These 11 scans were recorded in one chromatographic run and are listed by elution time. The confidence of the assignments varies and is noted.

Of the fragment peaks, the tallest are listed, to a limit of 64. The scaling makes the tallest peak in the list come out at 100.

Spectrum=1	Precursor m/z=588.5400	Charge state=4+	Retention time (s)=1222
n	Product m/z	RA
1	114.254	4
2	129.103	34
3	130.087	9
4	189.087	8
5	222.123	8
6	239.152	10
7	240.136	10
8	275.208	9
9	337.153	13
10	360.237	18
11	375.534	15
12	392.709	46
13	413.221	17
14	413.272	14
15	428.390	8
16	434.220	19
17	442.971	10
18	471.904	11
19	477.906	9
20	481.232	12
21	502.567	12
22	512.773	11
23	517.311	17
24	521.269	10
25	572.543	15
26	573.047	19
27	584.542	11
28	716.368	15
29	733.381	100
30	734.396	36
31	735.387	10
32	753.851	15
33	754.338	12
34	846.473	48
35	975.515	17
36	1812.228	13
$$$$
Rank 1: RRVQEDKEM[Oxidation]GMEISENQKK
How sure: 0.60
Other candidates: RRVQEDKEMGM[Oxidation]EISENQKK (confidence 0.30)
The peaks do not settle the modification site.
Peak annotations, taking the likeliest candidate:
ion	m/z
y1-H2O	129.103
y1-NH3	130.087
y2	275.208
b6²⁺	392.709
b12³⁺	502.567
y4	517.311
b8²⁺	521.269
p-CH4SO⁴⁺	572.543
y6-NH3	716.368
y6	733.381
y7	846.473
y8	975.515

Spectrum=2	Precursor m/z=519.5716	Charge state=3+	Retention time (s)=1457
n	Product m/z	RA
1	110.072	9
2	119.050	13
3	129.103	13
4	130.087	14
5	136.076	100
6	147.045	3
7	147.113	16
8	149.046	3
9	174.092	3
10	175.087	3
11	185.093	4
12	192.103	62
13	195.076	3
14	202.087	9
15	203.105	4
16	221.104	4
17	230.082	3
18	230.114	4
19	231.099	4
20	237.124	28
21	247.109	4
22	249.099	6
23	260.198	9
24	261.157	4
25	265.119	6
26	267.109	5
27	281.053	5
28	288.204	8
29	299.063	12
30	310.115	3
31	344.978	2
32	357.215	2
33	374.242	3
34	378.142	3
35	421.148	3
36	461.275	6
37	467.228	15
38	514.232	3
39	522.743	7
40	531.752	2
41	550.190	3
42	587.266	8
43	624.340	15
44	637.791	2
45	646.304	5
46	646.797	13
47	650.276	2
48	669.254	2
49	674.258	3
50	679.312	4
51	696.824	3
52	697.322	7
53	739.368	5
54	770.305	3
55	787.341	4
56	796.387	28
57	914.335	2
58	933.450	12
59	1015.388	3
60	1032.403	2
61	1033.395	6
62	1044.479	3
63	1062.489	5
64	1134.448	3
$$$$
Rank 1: YTTQEHGDYSNIK picked at isotope +1
How sure: 0.65
Other candidates: YTTQ[Deamidated]EHGDYSNIK (confidence 0.25)
A deamidated peptide is hard to tell from a heavier isotope of the unmodified one.
Peak annotations, taking the likeliest candidate:
ion	m/z
imm. H	110.072
y1-H2O	129.103
y1-NH3	130.087
imm. Y	136.076
y1	147.113
int TT-H2O	185.093
int TT	203.105
int TQ	230.114
a2	237.124
b2-H2O	247.109
int EH-H2O	249.099
y2	260.198
b2	265.119
int EH	267.109
int HGD	310.115
y3-NH3	357.215
y3	374.242
y4	461.275
y8²⁺	467.228
y9-H2O²⁺	522.743
y9²⁺	531.752
y10-NH3²⁺	587.266
y5	624.340
y11-NH3²⁺	637.791
y11²⁺	646.304
y12²⁺	696.824
y12²⁺ isotope	697.322
y6	739.368
y7	796.387
y8	933.450
y9-H2O	1044.479
y9	1062.489

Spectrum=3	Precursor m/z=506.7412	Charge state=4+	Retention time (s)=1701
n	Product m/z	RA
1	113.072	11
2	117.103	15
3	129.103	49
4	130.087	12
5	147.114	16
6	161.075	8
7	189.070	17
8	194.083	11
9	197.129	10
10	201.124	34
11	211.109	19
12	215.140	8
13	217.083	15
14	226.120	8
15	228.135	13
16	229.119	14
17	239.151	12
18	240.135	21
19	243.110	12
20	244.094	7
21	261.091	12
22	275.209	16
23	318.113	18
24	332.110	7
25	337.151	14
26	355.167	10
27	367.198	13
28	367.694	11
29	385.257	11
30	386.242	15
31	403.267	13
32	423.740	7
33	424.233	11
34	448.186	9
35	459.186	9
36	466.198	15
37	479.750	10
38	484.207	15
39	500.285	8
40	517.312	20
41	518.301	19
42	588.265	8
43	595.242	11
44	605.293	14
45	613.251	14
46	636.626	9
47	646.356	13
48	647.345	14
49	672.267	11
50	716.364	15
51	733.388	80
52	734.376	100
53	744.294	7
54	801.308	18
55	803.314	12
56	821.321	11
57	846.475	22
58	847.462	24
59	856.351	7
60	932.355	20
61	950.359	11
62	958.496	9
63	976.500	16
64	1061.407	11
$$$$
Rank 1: VQEDKEMGMEISEN[Deamidated]QKK
How sure: 0.80
Other candidates: VQEDKEMGMEISENQKK picked at isotope +1 (confidence 0.15); VQ[Deamidated]EDKEMGMEISENQKK (confidence 0.05)
Peak annotations, taking the likeliest candidate:
ion	m/z
y1-H2O	129.103
y1-NH3	130.087
y1	147.114
b2-NH3	211.109
b2	228.135
y2	275.209
int EMG	318.113
int SEN[Deamidated]	332.110
y6²⁺	367.694
y3-H2O	385.257
y3-NH3	386.242
y3	403.267
y7²⁺	424.233
y8-H2O²⁺	479.750
y4-H2O	500.285
y4	518.301
y5	647.345
y6-H2O	716.364
y6	734.376
y7	847.462
y8-H2O	958.496
y8	976.500

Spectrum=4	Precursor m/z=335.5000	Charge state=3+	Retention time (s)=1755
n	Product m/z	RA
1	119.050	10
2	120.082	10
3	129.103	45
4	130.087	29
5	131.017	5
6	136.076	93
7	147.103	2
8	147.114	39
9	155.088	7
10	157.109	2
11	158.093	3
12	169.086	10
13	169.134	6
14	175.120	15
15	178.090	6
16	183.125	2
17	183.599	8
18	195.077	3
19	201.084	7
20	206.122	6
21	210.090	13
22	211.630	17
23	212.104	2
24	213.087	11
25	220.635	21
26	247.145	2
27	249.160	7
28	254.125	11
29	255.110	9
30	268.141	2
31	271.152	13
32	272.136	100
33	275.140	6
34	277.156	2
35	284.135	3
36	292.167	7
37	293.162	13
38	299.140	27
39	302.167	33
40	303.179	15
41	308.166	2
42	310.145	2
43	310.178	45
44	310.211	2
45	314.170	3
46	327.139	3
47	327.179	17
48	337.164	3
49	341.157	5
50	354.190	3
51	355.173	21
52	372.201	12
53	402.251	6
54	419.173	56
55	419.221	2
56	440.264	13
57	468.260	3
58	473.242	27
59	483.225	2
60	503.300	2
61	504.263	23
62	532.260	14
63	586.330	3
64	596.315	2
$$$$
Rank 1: RDM[Oxidation]LYYK
How sure: 0.90
Other candidates: n/a
Peak annotations:
ion	m/z
y1-H2O	129.103
y1-NH3	130.087
imm. Y	136.076
y1	147.114
b3-H2O²⁺	201.084
b3²⁺	210.090
int LY-CO	249.160
b2-H2O	254.125
b2-NH3	255.110
b2	272.136
int LY	277.156
y2-H2O	292.167
y2	310.178
p-CH4SO³⁺	314.170
b3-CH4SO	355.173
b3	419.173
b4-CH4SO	468.260
y3	473.242
a4	504.263
b4	532.260
y4	586.330

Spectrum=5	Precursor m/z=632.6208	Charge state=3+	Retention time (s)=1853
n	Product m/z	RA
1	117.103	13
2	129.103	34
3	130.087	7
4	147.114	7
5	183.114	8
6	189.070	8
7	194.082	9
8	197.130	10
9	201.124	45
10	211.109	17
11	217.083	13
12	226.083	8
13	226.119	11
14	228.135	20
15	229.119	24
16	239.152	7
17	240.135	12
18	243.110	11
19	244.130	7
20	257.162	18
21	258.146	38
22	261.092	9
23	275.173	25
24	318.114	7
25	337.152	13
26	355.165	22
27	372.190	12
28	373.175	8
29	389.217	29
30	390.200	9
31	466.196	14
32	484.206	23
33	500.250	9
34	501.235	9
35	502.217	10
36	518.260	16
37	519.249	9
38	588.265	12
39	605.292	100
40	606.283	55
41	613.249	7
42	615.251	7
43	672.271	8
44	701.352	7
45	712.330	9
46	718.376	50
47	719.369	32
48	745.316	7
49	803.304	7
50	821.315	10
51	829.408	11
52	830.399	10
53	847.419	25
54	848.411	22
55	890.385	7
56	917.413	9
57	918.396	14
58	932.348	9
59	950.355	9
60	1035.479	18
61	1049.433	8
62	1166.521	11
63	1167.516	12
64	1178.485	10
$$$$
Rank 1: VQ[Deamidated]EDKEMGMEISENQK
How sure: 0.90
Other candidates: VQEDKEMGMEISENQK picked at isotope +1 (confidence 0.05)
A deamidated peptide is hard to tell from a heavier isotope of the unmodified one.
Peak annotations, taking the likeliest candidate:
ion	m/z
y1-H2O	129.103
y1-NH3	130.087
y1	147.114
int MG	189.070
a2	201.124
b2-H2O	211.109
int SE	217.083
b2	229.119
int NQ	243.110
int DK	244.130
y2-H2O	257.162
y2-NH3	258.146
int EM	261.092
y2	275.173
int EMG	318.114
int EDK-H2O	355.165
y3-NH3	372.190
int EDK	373.175
y3	389.217
y4-H2O	500.250
y4-NH3	501.235
int Q[Deamidated]EDK	502.217
y4	518.260
y5-NH3	588.265
y5	605.292
y6-NH3	701.352
y12²⁺	712.330
y6	718.376
b13-H2O²⁺	745.316
y7-H2O	829.408
y7-NH3	830.399
y7	847.419
y15-NH3²⁺	890.385
b8	918.396
y9	1035.479
b9	1049.433
y10	1166.521
y10 isotope	1167.516
b10	1178.485

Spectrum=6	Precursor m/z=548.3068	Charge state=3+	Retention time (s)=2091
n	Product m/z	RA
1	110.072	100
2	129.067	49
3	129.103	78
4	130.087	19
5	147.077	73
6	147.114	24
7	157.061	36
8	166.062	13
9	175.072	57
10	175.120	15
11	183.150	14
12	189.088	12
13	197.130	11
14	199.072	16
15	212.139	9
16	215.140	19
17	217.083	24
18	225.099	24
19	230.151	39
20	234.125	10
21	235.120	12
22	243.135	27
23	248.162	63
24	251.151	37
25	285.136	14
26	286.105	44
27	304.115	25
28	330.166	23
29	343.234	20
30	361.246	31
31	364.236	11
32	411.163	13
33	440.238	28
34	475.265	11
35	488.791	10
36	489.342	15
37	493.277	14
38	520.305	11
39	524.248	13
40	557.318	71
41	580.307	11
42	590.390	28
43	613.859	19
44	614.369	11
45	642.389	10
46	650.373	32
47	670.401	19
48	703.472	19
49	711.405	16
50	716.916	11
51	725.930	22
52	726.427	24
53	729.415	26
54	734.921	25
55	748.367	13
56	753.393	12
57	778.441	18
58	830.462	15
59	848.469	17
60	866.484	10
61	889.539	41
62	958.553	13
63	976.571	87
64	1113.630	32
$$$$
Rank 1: SSELIHSGELTKITK
How sure: 0.99
Other candidates: n/a
Peak annotations:
ion	m/z
imm. H	110.072
y1-H2O	129.103
y1-NH3	130.087
a2	147.077
y1	147.114
b2-H2O	157.061
b2	175.072
int SE-CO	189.088
int LT-H2O	197.130
int SE-H2O	199.072
int LT	215.140
int SE	217.083
int HS	225.099
y2-H2O	230.151
int EL	243.135
y2	248.162
int IH	251.151
b3-H2O	286.105
b3	304.115
int SEL	330.166
y3-H2O	343.234
y3	361.246
int LIH	364.236
int HSGE	411.163
y9²⁺	488.791
y4	489.342
int ELIH	493.277
y10²⁺	557.318
y5	590.390
y11²⁺	613.859
y12²⁺	670.401
y6	703.472
y13²⁺	734.921
y14²⁺	778.441
y8	889.539
y9-H2O	958.553
y9	976.571
y10	1113.630

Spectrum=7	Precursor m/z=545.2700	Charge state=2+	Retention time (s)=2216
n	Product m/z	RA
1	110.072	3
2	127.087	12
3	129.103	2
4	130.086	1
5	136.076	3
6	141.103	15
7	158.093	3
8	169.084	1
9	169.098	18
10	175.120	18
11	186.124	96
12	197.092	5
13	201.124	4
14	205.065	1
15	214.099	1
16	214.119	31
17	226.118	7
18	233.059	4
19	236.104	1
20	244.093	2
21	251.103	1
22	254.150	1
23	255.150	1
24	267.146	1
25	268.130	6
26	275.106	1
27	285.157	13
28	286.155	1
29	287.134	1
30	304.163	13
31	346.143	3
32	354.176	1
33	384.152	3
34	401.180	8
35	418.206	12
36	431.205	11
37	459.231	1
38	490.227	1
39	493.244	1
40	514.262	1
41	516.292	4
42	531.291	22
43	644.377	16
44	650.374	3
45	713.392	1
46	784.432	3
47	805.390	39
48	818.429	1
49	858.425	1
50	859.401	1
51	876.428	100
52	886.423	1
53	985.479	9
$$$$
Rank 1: NVAC[Carbamidomethyl]LIN[Deamidated]ER
How sure: 0.90
Other candidates: n/a
Peak annotations:
ion	m/z
y1-NH3	158.093
y1	175.120
a2	186.124
b2-NH3	197.092
b2	214.119
b3-H2O	267.146
b3-NH3	268.130
b3	285.157
y2-H2O	286.155
y2-NH3	287.134
y2	304.163
y3-H2O	401.180
y4-H2O	514.262
y6	805.390
y7-H2O	858.425
y7-NH3	859.401
y7	876.428

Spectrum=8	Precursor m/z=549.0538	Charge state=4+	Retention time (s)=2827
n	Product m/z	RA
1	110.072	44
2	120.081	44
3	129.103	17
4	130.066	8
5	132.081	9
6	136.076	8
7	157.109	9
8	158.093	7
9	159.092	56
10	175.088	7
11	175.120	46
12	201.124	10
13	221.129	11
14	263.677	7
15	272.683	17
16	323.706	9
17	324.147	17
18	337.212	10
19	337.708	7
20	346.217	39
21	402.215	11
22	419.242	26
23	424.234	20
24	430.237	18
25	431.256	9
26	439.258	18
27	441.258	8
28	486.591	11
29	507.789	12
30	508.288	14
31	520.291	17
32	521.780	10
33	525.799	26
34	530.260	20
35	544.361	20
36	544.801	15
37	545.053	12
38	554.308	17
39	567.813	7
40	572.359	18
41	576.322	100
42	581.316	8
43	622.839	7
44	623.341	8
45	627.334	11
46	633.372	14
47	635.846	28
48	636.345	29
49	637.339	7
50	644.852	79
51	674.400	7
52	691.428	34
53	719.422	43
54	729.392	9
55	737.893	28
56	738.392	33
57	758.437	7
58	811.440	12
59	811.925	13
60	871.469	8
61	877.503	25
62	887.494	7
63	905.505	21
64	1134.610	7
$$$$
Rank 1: RKSSLFWHTFNRLTPFR
How sure: 0.99
Other candidates: n/a
Peak annotations:
ion	m/z
imm. H	110.072
imm. F	120.081
y1-H2O	157.109
y1-NH3	158.093
imm. W	159.092
y1	175.120
int SL	201.124
int WH	324.147
y3-NH3	402.215
y3	419.242
y10³⁺	430.237
b4-H2O	441.258
y4	520.291
b8²⁺	521.780
y8²⁺	525.799
a5	544.361
p-NH3⁴⁺	544.801
p-NH3⁴⁺ isotope	545.053
y9-NH3²⁺	567.813
b5	572.359
y9²⁺	576.322
y5	633.372
y10-H2O²⁺	635.846
y10-NH3²⁺	636.345
y10²⁺	644.852
a6	691.428
b6	719.422
y11²⁺	737.893
y11²⁺ isotope	738.392
a7	877.503
b7-H2O	887.494
b7	905.505
y9-NH3	1134.610

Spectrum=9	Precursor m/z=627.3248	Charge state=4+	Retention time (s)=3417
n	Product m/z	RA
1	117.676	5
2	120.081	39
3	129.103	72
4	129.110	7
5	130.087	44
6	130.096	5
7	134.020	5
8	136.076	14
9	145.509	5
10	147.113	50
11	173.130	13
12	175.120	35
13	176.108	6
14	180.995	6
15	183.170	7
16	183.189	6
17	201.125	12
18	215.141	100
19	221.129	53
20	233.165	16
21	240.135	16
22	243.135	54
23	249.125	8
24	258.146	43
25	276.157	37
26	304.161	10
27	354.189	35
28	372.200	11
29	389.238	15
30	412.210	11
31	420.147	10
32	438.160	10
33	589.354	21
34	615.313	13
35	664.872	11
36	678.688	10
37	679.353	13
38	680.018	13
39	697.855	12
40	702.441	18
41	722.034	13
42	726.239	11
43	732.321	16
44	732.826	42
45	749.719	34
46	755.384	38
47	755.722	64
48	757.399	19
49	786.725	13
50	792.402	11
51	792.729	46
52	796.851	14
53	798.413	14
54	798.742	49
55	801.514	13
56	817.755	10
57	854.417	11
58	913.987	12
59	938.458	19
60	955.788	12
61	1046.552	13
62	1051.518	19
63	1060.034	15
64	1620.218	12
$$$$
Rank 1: [Acetyl]-SLGKYTDFKMFSDEILLSLTR
How sure: 0.45
Other candidates: n/a
Peak annotations:
ion	m/z
imm. F	120.081
imm. Y	136.076
y1	175.120
a2	215.141
b2	243.135
y6	702.441
y19³⁺	755.384
y19³⁺ isotope	755.722

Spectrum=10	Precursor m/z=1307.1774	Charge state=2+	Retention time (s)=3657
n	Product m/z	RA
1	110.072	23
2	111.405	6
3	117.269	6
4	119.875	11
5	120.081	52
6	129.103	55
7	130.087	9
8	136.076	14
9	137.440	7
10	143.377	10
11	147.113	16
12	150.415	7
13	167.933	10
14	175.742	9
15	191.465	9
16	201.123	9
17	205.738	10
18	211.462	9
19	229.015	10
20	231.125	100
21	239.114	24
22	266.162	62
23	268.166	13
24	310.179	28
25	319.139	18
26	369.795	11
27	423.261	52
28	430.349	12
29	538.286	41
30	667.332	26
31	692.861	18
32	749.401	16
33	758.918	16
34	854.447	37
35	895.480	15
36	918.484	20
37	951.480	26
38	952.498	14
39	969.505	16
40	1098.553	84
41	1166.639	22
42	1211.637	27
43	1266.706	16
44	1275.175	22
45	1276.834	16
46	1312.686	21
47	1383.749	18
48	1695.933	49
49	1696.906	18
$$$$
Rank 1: KHTGM[Oxidation]FTVAQLATIFGNIEDIYK
How sure: 0.90
Other candidates: n/a
Peak annotations:
ion	m/z
imm. H	110.072
imm. F	120.081
y1-H2O	129.103
y1-NH3	130.087
imm. Y	136.076
y1	147.113
int TV	201.123
int HT	239.114
b2	266.162
y2	310.179
int FGN	319.139
y3	423.261
y4	538.286
y5	667.332
b13-H2O²⁺	692.861
b14-H2O²⁺	749.401
y8	951.480
y9	1098.553
b11-CH4SO	1166.639
y10	1211.637
p-CH4SO²⁺	1275.175
y11	1312.686

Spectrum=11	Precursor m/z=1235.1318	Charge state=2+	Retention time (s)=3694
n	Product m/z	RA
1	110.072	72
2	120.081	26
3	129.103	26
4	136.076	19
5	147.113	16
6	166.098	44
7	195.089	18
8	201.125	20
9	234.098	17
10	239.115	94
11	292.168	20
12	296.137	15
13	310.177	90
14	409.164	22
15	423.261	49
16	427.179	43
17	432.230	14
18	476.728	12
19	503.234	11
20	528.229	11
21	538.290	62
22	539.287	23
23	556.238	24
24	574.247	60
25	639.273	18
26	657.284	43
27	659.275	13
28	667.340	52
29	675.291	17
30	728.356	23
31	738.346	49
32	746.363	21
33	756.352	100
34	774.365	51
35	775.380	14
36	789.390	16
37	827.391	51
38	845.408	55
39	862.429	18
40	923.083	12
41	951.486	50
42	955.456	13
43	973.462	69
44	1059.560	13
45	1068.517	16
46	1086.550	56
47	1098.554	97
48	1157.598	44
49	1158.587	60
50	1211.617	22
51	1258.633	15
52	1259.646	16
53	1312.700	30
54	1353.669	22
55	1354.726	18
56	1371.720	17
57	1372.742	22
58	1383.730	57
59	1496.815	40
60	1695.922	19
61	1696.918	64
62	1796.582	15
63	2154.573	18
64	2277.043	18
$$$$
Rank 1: HTGMFTVAQLATIFGNIEDIYK
How sure: 0.99
Other candidates: n/a
Peak annotations:
ion	m/z
imm. H	110.072
imm. F	120.081
y1-H2O	129.103
imm. Y	136.076
y1	147.113
int TV	201.125
b2	239.115
y2-H2O	292.168
b3	296.137
y2	310.177
b4-H2O	409.164
y3	423.261
b4	427.179
int IFGN	432.230
y4	538.290
b5-H2O	556.238
b5	574.247
b6-H2O	657.284
y5	667.340
b6	675.291
b7-H2O	756.352
b7	774.365
b8-H2O	827.391
b8	845.408
y8	951.486
b9-H2O	955.456
b9	973.462
b10	1086.550
y9	1098.554
b11	1157.598
b12	1258.633
b12 isotope	1259.646
y11	1312.700
b13	1371.720
y12	1383.730
y13	1496.815
y15	1695.922

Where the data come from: Biological source: Homo sapiens. The proteins were cleaved with trypsin. Precursor fragmentation: HCD.